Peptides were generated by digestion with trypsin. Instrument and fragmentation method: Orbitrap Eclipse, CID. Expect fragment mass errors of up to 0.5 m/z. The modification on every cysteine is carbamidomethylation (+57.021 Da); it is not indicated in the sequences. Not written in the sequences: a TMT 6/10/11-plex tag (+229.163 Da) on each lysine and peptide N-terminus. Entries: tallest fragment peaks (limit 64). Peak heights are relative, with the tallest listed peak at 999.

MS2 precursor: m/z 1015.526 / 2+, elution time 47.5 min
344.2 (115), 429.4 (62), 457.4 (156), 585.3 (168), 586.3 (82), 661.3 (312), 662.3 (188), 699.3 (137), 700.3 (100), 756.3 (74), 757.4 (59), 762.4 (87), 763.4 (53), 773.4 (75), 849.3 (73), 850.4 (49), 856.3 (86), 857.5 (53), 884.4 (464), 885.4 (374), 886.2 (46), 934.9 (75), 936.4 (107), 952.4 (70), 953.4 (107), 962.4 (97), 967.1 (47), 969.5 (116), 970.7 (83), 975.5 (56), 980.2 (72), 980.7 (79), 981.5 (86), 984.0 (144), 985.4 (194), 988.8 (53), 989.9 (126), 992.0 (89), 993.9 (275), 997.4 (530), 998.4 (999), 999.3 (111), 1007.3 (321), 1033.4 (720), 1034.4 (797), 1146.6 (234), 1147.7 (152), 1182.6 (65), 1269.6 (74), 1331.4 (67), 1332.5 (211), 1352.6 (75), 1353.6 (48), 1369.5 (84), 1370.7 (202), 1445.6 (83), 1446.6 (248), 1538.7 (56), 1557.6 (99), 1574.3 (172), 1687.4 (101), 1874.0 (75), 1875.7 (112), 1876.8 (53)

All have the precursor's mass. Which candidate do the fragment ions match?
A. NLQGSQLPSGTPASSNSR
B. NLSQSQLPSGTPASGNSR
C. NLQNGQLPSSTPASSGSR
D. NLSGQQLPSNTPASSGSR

C; NLQNGQLPSSTPASSGSR. Series b and y, matched ions: 6 for A, 2 for B, 16 for C and 7 for D.

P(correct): 99%
Assignments: {"661.3": "y7", "762.4": "y8", "849.3": "y9", "936.4": "y10", "1033.4": "y11", "1146.6": "y12", "1445.6": "y15", "344.2": "b1", "457.4": "b2", "585.3": "b3", "699.3": "b4", "756.3": "b5", "884.4": "b6", "997.4": "b7", "1352.6": "b11-NH3", "429.4": "a2", "969.5": "a7", "1007.3": "parent-NH3^2", "586.3": "b3 13C", "763.4": "y8 13C", "850.4": "y9 13C", "1147.7": "y12 13C", "1353.6": "b11-NH3 13C"}